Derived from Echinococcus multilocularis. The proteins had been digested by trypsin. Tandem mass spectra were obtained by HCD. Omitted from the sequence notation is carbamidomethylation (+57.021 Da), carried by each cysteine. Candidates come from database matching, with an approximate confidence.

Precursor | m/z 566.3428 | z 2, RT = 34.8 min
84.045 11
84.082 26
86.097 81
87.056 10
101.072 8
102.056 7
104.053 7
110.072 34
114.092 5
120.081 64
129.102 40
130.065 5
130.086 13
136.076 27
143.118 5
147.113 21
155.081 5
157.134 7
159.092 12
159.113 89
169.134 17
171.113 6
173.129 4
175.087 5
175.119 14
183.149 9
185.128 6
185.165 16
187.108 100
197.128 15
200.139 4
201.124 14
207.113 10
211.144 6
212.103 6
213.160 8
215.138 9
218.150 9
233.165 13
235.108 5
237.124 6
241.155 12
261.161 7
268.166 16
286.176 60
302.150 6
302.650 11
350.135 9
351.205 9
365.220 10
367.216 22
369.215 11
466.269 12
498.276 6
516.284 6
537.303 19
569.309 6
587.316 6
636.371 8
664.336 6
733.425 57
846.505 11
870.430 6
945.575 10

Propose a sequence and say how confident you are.
SVVLPVATFAK
Confidence: very high
Close rivals: n/a

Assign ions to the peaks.
84.082: imm. K-NH3
86.097: imm. L/I
120.081: imm. F
129.102: y1-H2O
130.086: y1-NH3
143.118: internal VA-CO
147.113: y1
159.113: a2
169.134: internal PV-CO
171.113: internal VA
183.149: internal LP-CO
185.165: internal VL-CO
187.108: b2
197.128: internal PV
200.139: y2-H2O
201.124: y2-NH3
211.144: internal LP
213.160: internal VL
218.150: y2
268.166: b3-H2O
286.176: b3
365.220: y3
367.216: y7(2+)
369.215: internal PVAT
466.269: y4
516.284: internal PVATF
537.303: y5
587.316: internal PVATFA
636.371: y6
733.425: y7
846.505: y8
945.575: y9

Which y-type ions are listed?
y1, y2, y3, y4, y5, y6, y7, y8 and y9.